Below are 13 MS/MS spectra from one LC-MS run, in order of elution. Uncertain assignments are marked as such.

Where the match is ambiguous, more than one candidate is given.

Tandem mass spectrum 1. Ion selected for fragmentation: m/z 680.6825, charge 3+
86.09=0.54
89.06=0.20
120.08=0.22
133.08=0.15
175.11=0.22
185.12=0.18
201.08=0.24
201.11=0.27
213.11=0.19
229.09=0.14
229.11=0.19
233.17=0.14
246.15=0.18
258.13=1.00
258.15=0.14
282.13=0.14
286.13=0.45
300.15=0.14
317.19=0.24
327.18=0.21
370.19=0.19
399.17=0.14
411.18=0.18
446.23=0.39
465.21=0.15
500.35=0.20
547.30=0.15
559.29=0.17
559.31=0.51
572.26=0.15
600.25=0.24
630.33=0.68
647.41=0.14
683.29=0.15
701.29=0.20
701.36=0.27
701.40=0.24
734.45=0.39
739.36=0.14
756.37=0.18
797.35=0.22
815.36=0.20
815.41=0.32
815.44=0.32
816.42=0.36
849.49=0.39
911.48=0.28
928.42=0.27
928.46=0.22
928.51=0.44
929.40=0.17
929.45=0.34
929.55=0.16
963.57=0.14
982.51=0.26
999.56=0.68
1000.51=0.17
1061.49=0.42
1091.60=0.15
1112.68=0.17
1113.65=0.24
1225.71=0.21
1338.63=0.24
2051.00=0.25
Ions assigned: 317.19 = y3 +AAR | 446.23 = y4 +E | 559.31 = y5 +I | 701.40 = y7 +AA | 815.44 = y8 +N | 928.51 = y9 +L | 999.56 = y10 +A | 1225.71 = y12 +LL | 600.25 = b5 | 815.36 = b7 +TN | 928.42 = b8 +L | 911.48 = y9-NH3 | 982.51 = y10-NH3 | 683.29 = b6-H2O | 797.35 = b7-H2O | 572.26 = a5 | 86.09 = Imm-L/I
Plausible peptides:
1. (cam)-DIADQTNLLALNAAIEAAR (0.25)
2. D(cam)IADQTNLLALNAAIEAAR (0.05)
3. none of these (0.70)
The peaks do not settle the modification site.
Observed mass: 2039.026 Da

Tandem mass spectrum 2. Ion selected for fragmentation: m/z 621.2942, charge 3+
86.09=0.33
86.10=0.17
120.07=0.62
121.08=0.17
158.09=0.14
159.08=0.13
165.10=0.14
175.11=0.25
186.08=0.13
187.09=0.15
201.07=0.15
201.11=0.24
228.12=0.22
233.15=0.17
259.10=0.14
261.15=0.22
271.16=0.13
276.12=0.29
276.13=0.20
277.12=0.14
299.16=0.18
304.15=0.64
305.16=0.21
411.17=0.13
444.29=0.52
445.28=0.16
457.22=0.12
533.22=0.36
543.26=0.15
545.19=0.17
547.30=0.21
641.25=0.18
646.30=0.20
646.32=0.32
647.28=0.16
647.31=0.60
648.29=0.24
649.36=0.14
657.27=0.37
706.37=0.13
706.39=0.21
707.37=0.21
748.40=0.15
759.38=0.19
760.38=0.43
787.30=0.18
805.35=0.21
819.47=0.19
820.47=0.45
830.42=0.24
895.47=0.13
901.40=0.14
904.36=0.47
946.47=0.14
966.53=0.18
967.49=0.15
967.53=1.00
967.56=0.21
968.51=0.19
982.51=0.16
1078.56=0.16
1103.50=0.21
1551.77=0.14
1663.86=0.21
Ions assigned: 533.22 = y4 | 646.32 = y5 +L | 759.38 = y6 +L | 830.42 = y7 +A | 186.08 = b2 +NA | 657.27 = b6 | 1103.50 = b10 | 787.30 = b7-NH3 | 86.10 = Imm-L/I
Plausible peptides:
1. NADENLFLN(deam)ALLNDER (0.25)
2. NADENLFLNALLNDER with an M+1 precursor (0.20)
3. none of these (0.55)
The 1 Da shift has two readings: isotope or deamidation.
Observed mass: 1860.861 Da

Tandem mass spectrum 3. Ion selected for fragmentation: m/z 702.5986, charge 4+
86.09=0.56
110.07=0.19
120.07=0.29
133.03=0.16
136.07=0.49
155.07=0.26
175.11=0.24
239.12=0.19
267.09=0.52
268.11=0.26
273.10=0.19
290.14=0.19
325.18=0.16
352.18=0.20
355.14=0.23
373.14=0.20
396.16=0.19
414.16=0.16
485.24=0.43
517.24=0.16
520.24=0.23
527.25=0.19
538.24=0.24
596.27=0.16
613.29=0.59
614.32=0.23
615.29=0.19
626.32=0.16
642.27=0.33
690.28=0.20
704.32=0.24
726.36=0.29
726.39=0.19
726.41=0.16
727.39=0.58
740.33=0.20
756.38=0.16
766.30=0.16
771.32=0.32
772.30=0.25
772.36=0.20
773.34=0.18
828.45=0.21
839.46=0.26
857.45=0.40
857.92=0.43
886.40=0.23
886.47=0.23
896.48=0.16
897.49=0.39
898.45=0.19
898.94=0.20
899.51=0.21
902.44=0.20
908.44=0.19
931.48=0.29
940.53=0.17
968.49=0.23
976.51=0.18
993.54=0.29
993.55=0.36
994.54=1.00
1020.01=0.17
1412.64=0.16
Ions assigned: no ion series assigned
Plausible peptides: no peptide assigned
Observed mass: 2806.365 Da

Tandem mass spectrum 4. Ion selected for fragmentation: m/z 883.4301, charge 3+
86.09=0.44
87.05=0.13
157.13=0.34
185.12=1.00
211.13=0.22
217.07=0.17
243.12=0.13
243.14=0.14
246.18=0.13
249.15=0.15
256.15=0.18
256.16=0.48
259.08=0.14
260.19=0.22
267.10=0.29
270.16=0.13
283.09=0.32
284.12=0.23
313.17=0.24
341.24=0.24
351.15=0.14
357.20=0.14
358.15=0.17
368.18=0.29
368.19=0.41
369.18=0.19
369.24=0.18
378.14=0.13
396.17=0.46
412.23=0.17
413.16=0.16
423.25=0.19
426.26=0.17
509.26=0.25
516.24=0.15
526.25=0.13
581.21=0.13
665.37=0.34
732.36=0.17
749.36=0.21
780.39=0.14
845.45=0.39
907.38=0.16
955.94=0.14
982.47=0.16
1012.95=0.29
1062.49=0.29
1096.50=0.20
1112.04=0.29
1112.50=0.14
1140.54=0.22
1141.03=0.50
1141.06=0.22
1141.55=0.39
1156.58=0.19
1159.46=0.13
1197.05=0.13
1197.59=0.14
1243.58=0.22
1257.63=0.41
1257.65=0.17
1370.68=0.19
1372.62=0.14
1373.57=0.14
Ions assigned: 423.25 = y3 +YLK | 665.37 = y5 +LE | 982.47 = y8 +SN(deam)D | 1096.50 = y9 +N | 1243.58 = y10 +F | 1372.62 = y11 +E | 1012.95 = y17++ | 1062.49 = y18++ +V | 1140.54 = y20++ +GV | 369.24 = b4
Plausible peptides:
1. LAALGVVDSEIAHEFNSN(deam)DLEYLK (0.80)
2. none of these (0.20)
Observed mass: 2647.268 Da

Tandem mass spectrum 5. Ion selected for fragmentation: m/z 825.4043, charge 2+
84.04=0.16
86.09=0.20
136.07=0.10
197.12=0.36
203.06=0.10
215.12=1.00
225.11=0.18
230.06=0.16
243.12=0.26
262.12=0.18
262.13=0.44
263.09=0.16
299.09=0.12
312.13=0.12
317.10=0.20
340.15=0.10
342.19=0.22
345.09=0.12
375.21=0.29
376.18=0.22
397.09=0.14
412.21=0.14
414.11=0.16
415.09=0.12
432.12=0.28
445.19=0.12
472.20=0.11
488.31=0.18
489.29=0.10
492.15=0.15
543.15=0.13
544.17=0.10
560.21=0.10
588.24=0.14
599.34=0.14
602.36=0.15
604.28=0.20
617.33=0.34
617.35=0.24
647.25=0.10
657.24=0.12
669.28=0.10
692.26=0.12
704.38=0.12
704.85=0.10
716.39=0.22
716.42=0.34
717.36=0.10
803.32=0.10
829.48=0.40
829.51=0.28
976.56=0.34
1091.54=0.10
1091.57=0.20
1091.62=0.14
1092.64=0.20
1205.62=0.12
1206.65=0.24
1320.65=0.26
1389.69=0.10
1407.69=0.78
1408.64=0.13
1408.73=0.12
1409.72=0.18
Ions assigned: 488.31 = y4 | 617.35 = y5 +E | 716.42 = y6 +V | 829.51 = y7 +L | 976.56 = y8 +F | 1091.62 = y9 +D | 1205.62 = y10 +N | 1320.65 = y11 +N(deam) | 1407.69 = y12 +S | 445.19 = b4 | 599.34 = y5-H2O | 1389.69 = y12-H2O | 657.24 = b6-NH3 | 803.32 = b7-H2O
Plausible peptides:
1. EISN(deam)NDFLVEILDK (0.98)
Modifications: deamidation on N4; Precursor mass error: -15.5 ppm; Observed mass: 1648.794 Da

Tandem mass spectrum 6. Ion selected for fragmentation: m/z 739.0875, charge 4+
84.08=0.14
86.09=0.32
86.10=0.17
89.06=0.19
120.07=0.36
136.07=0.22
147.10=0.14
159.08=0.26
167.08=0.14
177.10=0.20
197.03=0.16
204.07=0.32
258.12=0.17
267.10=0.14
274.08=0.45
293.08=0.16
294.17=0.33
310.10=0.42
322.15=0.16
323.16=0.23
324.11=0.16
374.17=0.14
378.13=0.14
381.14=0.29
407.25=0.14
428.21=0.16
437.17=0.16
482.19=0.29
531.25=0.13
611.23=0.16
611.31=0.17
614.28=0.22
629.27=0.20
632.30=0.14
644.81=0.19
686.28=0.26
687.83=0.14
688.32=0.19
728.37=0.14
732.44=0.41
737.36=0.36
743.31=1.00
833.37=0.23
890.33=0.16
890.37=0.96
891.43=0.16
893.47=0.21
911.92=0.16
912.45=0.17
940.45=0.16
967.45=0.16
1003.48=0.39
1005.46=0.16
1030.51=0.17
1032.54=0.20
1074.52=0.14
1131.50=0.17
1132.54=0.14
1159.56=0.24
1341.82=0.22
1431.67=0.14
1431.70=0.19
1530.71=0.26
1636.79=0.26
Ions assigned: 893.47 = y7 | 1030.51 = y8 +H | 687.83 = y11++ +SEQ | 737.36 = y12++ +V | 1636.79 = y13 +Y | 911.92 = y14++ +W | 381.14 = b3 +DH(cam)A | 482.19 = b4 +T | 629.27 = b5 +F | 743.31 = b6 +N | 890.37 = b7 +F | 1003.48 = b8 +L | 1131.50 = b9 +Q | 728.37 = y12-H2O++ | 967.45 = y15-NH3++ | 86.10 = Imm-L/I
Plausible peptides:
1. DH(cam)ATFNFLQWYVSEQHEEEVLFK (0.35)
2. (cam)-DHATFNFLQWYVSEQHEEEVLFK (0.30)
3. D(cam)HATFNFLQWYVSEQHEEEVLFK (0.05)
4. none of these (0.30)
The peaks do not settle the modification site.
Observed mass: 2952.321 Da

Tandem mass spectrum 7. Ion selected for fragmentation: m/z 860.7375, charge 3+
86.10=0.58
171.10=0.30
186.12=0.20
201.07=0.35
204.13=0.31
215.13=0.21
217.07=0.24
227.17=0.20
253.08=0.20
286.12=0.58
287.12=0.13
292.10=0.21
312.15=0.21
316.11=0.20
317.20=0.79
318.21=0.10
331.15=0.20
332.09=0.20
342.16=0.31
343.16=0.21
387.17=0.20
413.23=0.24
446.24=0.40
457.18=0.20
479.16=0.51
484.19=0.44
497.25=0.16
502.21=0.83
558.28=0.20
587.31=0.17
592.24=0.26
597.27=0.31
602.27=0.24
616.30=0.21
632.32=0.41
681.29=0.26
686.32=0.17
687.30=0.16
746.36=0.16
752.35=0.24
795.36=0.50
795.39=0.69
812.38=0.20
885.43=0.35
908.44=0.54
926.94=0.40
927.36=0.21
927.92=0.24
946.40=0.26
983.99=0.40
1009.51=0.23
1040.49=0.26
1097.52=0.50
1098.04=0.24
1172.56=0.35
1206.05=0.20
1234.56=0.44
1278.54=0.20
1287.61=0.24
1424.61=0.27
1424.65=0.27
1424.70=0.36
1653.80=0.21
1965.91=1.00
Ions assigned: 632.32 = y5 | 795.39 = y6 +Y | 1009.51 = y8 +TI | 1172.56 = y9 +Y | 1287.61 = y10 +D | 1424.65 = y11 +H | 926.94 = y15++ | 1965.91 = y16 +I | 1097.52 = y18++ +DL | 502.21 = b5 | 186.12 = y3-H2O++ | 558.28 = y4-NH3 | 484.19 = b5-H2O | 597.27 = b6-H2O | 86.10 = Imm-L/I
Plausible peptides:
1. LGDTDLIAEVEHDYTIYGE(cam)ELK (0.15)
2. LGDTDLIAEVEHDYTIYGEE(cam)LK (0.15)
3. none of these (0.70)
The peaks do not settle the modification site.
Observed mass: 2579.191 Da

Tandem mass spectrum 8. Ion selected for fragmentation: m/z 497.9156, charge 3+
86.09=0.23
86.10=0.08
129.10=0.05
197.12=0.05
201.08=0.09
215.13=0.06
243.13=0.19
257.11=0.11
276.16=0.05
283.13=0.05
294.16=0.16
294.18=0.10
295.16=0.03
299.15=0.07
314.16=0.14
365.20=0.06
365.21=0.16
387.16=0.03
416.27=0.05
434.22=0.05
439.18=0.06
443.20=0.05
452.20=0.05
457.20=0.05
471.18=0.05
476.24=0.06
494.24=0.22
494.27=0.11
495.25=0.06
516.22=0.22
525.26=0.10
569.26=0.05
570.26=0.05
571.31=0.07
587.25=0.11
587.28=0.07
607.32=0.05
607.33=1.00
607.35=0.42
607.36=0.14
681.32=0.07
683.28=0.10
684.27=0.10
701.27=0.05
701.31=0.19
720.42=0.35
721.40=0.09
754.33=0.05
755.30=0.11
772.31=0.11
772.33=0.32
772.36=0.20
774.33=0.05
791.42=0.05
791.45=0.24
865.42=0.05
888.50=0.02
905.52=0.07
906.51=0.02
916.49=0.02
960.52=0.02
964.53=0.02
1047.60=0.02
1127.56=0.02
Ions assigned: 294.18 = y2 +FK | 365.21 = y3 +A | 494.27 = y4 +E | 607.35 = y5 +I | 720.42 = y6 +I | 905.52 = y8 +NA | 1047.60 = y10 +AA | 587.28 = b6 | 701.31 = b7 +N | 772.36 = b8 +A | 1127.56 = b11 +IIE | 476.24 = y4-H2O | 888.50 = y8-NH3 | 569.26 = b6-H2O | 754.33 = b8-H2O
Plausible peptides:
1. N(deam)SIEAANAIIEAFK (0.90)
2. NSIEAAN(deam)AIIEAFK (0.05)
The peaks do not settle the modification site.
Modifications: deamidation on N1; Precursor mass error: -24.6 ppm; Protein match: Glutamate--tRNA ligase 1 (gltX1, P96551); Observed mass: 1490.725 Da

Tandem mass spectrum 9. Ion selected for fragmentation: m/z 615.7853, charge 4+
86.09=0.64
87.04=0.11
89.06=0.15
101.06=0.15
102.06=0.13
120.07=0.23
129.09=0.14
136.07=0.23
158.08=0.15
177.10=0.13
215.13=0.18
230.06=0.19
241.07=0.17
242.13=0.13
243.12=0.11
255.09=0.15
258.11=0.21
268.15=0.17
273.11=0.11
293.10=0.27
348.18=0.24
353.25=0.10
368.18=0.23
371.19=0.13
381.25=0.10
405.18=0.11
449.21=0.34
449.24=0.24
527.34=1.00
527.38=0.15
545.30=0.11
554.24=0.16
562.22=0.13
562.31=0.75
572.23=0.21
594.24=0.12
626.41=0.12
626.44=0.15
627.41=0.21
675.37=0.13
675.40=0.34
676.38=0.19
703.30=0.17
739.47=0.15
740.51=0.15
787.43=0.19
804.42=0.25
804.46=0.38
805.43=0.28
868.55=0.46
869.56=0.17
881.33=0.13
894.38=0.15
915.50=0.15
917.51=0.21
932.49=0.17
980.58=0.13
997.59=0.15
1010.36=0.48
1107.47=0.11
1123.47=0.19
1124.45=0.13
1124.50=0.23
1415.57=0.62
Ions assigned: 348.18 = y3 +NSK | 449.24 = y4 +T | 562.31 = y5 +L | 675.40 = y6 +I | 804.46 = y7 +E | 932.49 = y8 +Q | 881.33 = b7 | 1010.36 = b8 +E | 1123.47 = b9 +I | 1415.57 = b11 +YE | 545.30 = y5-NH3 | 787.43 = y7-NH3 | 371.19 = int ELQ
Plausible peptides:
1. (cam)-NDDNIDHEIYELQEILTNSK (0.40)
2. NDDNIDH(cam)EIYELQEILTNSK (0.20)
3. none of these (0.40)
The peaks do not settle the modification site.
Observed mass: 2459.112 Da

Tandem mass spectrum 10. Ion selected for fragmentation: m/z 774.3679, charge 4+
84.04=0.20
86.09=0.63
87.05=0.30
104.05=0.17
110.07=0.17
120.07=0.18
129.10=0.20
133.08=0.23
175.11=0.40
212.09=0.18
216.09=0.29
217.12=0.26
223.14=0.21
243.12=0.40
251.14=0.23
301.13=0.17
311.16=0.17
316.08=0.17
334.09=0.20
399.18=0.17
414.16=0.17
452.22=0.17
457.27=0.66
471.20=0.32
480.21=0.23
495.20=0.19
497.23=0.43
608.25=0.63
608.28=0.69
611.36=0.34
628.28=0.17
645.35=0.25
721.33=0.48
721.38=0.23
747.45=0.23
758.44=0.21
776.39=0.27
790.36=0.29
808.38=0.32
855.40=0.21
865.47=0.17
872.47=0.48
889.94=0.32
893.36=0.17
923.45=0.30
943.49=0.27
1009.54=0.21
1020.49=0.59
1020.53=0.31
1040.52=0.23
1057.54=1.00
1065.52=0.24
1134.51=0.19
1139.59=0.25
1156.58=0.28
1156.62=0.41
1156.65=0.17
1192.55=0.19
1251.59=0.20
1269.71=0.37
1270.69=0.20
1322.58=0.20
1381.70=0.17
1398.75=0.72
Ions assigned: no ion series assigned
Plausible peptides: unassigned
Observed mass: 3093.442 Da

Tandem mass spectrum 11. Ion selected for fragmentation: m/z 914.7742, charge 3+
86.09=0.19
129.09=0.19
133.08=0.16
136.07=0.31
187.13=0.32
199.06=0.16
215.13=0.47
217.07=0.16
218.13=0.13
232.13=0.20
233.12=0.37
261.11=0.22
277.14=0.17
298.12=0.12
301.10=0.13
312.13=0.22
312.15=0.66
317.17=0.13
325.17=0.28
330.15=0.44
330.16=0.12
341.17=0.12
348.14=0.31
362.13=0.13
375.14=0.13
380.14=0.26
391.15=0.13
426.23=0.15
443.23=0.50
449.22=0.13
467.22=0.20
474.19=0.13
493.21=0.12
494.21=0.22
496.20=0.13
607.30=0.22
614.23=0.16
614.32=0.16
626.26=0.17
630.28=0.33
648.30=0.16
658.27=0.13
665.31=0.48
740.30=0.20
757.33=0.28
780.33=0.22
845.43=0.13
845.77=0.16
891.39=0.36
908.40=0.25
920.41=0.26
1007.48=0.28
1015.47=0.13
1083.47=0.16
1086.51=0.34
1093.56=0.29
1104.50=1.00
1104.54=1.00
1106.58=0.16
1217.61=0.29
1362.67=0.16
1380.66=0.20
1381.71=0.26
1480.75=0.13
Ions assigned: 665.31 = y6 | 908.40 = y8 +QN(deam) | 1007.48 = y9 +V | 1104.54 = y10 +P | 1217.61 = y11 +L | 1380.66 = y12 +Y | 330.16 = b3 +DTL | 1362.67 = b11 | 648.30 = y6-NH3 | 891.39 = y8-NH3 | 1086.51 = y10-H2O
Plausible peptides:
1. DTLIYPYSFYVYLPVQN(deam)GENFAK (0.85)
2. none of these (0.15)
Modifications: deamidation on N17; Precursor mass error: -9.4 ppm; Observed mass: 2741.301 Da

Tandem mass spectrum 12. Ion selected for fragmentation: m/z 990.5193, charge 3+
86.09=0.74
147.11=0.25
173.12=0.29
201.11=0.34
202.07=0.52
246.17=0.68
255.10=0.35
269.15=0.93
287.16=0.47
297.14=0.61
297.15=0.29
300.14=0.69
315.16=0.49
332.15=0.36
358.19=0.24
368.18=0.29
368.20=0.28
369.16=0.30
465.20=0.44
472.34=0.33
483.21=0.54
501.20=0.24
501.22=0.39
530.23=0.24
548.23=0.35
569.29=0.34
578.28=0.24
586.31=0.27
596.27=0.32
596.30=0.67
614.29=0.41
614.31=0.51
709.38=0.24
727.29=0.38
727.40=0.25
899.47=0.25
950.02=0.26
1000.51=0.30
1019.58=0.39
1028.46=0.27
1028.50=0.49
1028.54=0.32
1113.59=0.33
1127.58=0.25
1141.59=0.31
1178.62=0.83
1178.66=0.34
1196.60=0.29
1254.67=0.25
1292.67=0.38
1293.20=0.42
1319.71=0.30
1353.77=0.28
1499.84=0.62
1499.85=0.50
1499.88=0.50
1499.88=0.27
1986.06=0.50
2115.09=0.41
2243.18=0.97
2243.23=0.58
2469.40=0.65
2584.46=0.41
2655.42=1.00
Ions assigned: 472.34 = y4 | 1019.58 = y9 | 1499.85 = y13 | 950.02 = y16++ +WNV | 1986.06 = y17 +S | 2115.09 = y18 +E | 2243.18 = y19 +Q | 1178.62 = y20++ +I | 1292.67 = y22++ +DI | 2655.42 = y23 +A | 501.22 = b6 | 614.31 = b7 +I | 727.40 = b8 +I | 1141.59 = b21++ | 1113.59 = y19-NH3++ | 1319.71 = y23-NH3++ | 297.15 = b4-H2O | 368.20 = b5-H2O | 596.30 = b7-H2O | 709.38 = b8-H2O | 586.31 = a7 | 548.23 = int PYASE
Plausible peptides:
1. GGSIADIIQESWNVPNRIPYASELLVK (0.40)
2. none of these (0.60)
Observed mass: 2968.536 Da

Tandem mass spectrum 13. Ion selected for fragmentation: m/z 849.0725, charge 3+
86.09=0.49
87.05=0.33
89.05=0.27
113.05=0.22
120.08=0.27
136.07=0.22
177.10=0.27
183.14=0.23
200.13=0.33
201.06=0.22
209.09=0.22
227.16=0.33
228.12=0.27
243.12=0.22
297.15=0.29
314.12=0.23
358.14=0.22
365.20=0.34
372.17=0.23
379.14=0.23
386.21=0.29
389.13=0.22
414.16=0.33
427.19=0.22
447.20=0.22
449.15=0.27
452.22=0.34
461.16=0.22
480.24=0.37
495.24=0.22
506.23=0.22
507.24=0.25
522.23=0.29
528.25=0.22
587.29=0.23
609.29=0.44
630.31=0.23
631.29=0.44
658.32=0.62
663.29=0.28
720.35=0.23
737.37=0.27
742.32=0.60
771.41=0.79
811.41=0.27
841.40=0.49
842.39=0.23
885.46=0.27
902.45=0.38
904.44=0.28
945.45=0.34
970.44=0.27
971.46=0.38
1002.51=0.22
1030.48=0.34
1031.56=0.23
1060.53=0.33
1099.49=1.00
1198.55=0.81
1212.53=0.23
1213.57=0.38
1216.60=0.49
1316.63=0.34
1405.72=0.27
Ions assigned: 480.24 = y4 | 742.32 = y6 +FN(deam) | 841.40 = y7 +V | 970.44 = y8 +E | 1099.49 = y9 +E | 587.29 = b5 | 771.41 = b7 +AI | 386.21 = b7++ | 902.45 = b8 +M | 495.24 = b9++ +S | 1060.53 = b10 +A | 971.46 = y18-NH3++ | 1216.60 = b12-H2O | 609.29 = b12-NH3++ | 1316.63 = b13-NH3 | 658.32 = b13-H2O++ | 120.08 = Imm-F
Plausible peptides:
1. AQLHHAIMSASSVIEEVFN(deam)DFAK (0.85)
2. none of these (0.15)
Modifications: deamidation on N19; Precursor mass error: -14.2 ppm; Observed mass: 2544.196 Da

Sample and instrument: Recorded for this sample: organism: Helicobacter pylori. For digestion, trypsin was used.